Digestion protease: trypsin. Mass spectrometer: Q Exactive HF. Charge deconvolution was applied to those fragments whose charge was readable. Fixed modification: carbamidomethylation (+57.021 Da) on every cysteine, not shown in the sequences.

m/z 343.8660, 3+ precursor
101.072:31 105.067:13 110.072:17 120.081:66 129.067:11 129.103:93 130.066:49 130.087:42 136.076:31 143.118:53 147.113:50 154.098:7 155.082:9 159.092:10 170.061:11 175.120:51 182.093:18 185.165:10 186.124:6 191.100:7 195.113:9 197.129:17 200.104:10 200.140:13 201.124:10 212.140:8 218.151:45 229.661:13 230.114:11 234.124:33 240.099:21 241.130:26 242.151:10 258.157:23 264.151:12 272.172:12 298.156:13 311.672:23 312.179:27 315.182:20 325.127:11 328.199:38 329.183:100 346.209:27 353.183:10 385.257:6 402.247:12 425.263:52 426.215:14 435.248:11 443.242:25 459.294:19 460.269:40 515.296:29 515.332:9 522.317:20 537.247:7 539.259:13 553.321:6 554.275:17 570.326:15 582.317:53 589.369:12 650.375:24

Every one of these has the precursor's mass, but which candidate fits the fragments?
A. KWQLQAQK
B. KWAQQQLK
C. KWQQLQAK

Final answer: C, KWQQLQAK.

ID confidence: firm, 99%
Ion assignments: immonium Q (101.07), y1-H2O (129.10), y1-NH3 (130.09), y1 (147.11), immonium W (159.09), y2-H2O (200.14), y2-NH3 (201.12), y2 (218.15), b2-NH3 (298.16), b2 (315.18), y3-H2O (328.20), y3-NH3 (329.18), y3 (346.21), b3-NH3 (426.22), b3 (443.24), y4 (459.29), p++ (515.30), b4-NH3 (554.28), y5-NH3 (570.33)